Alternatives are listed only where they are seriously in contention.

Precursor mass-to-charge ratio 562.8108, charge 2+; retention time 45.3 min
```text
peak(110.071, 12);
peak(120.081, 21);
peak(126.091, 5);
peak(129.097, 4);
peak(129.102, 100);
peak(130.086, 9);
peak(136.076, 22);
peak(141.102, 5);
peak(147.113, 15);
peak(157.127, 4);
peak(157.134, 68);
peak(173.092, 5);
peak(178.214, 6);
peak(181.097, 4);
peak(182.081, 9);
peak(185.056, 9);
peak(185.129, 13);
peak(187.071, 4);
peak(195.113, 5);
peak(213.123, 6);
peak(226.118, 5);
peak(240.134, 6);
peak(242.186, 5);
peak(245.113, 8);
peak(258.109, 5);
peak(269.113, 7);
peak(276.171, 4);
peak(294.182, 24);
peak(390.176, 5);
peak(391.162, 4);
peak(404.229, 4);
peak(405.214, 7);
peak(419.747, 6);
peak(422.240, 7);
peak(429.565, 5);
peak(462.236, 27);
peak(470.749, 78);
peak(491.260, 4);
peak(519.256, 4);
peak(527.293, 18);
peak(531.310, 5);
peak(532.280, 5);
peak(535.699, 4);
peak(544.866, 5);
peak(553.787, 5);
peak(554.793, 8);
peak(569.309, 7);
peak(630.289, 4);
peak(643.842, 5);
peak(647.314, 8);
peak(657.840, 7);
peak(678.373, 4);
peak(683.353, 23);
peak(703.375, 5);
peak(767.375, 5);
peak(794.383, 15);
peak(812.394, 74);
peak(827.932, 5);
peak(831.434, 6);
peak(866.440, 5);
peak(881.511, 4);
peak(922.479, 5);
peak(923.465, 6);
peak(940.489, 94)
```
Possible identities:
1) AIKENFQFK (0.99)
Formula: C53H81N13O14
Calculated mass: 1123.6026 Da
Error: +4.0 ppm
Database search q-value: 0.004
Organism: Homo sapiens
Neutral mass: 1123.607 Da
Order not shown by the fragments: none
Labelled peaks:
- y1, 147.113
- y2, 294.182
- y3, 422.240
- y4, 569.309
- y5, 683.353
- y6, 812.394
- y7, 940.489
- y7 2+, 470.749
- y8 2+, 527.293
- b2, 185.129
- b6, 703.375
- b7, 831.434
- y1-H2O, 129.102
- y1-NH3, 130.086
- y2-H2O, 276.171
- y3-H2O, 404.229
- y3-NH3, 405.214
- y6-H2O, 794.383
- y7-H2O, 922.479
- y7-NH3, 923.465
- y7-NH3 2+, 462.236
- b4-NH3 2+, 213.123
- a2, 157.134
- int IK, 242.186
- int NFQ, 390.176
- int ENF, 391.162
- int KENF, 519.256
- imm. F, 120.081

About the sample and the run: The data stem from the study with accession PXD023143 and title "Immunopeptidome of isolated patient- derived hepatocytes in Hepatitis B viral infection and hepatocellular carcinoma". Sample source (organism): Homo sapiens. Sample details: extract: HLA-I bound peptides (immunoprecipitation). The spectra come from peptides that were not subjected to protease digestion. The instrument in this experiment was Orbitrap Fusion Lumos; ions were fragmented by HCD.